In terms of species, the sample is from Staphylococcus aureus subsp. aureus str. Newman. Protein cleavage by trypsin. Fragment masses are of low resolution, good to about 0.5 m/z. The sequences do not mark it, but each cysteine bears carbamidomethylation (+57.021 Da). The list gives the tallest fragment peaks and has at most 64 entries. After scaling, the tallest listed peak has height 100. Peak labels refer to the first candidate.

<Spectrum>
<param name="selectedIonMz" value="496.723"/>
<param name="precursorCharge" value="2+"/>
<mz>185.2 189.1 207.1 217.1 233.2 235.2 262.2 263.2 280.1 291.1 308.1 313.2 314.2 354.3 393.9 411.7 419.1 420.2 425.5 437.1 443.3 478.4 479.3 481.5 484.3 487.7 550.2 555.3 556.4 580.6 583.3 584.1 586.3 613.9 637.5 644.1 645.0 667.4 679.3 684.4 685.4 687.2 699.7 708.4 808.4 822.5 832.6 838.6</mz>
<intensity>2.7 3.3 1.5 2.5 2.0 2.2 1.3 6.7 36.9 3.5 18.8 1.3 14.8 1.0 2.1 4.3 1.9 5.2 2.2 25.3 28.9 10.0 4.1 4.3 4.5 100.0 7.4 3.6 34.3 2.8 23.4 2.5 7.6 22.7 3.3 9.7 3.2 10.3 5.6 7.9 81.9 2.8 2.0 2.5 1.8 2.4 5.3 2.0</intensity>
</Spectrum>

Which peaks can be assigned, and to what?
185.2 [y1 +R[Label:13C(6)15N(4)]]; 314.2 [y2 +E]; 443.3 [y3 +E]; 556.4 [y4 +I]; 685.4 [y5 +E]; 308.1 [b2 +CF]; 437.1 [b3 +E]; 550.2 [b4 +I]; 679.3 [b5 +E]; 667.4 [y5-18]; 280.1 [a2]; 487.7 [prec-18^2]

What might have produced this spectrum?
CFEIEER[Label:13C(6)15N(4)] [high, 99%]

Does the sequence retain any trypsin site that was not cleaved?
Zero.

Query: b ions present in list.
b2, b3, b4 and b5.

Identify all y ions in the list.
y1, y2, y3, y4 and y5.

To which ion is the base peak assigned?
That's prec-18^2 at m/z 487.7, in other words the whole peptide after loss of water.